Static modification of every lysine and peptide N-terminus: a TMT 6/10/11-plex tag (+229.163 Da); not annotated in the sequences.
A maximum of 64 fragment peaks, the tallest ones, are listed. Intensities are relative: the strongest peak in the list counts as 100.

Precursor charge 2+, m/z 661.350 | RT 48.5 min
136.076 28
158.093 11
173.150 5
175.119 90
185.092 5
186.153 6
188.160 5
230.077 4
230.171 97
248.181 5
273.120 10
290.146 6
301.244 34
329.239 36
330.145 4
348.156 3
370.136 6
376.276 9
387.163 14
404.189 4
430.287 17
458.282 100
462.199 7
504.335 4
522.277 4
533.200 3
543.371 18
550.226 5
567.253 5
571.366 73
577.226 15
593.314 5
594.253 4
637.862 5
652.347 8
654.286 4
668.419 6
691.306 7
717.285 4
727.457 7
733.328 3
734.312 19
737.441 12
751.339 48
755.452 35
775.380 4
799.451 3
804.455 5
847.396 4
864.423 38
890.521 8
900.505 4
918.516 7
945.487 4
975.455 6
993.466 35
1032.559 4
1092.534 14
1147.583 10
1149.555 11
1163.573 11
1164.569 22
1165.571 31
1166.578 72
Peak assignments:
175.119,y1 +R
290.146,y2 +D
404.189,y3 +N
567.253,y4 +Y
654.286,y5 +S
751.339,y6 +P
864.423,y7 +L
993.466,y8 +E
329.239,b1 +V
458.282,b2 +E
571.366,b3 +L
668.419,b4 +P
755.452,b5 +S
918.516,b6 +Y
1032.559,b7 +N
1147.583,b8 +D
158.093,y1-NH3
273.120,y2-NH3
387.163,y3-NH3
550.226,y4-NH3
733.328,y6-H2O
734.312,y6-NH3
847.396,y7-NH3
975.455,y8-H2O
737.441,b5-H2O
900.505,b6-H2O
301.244,a1
430.287,a2
543.371,a3
727.457,a5
890.521,a6
652.347,prec-H2O(2+)
185.092,internal PS
230.077,internal ND
330.145,internal PSY-H2O
348.156,internal PSY
462.199,internal PSYN
577.226,internal PSYND
136.076,Imm-Y
230.171,whole tag
Peptide call: VELPSYNDR [99%]
PTMs: only the fixed ones
Calculated mass: 1320.6877 Da
Share of listed intensity explained: 77%
Neutral mass: 1320.685 Da

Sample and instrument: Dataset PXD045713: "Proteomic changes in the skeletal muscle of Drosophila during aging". Source organism: Drosophila melanogaster. Sample conditions: run type: fraction series; strain: w1118; material: thorax (skeletal muscle), male; mixed conditions: age 1 week and 8 weeks; fraction: 15. Digestion: trypsin. Spectra from Orbitrap Fusion, fragmentation method HCD.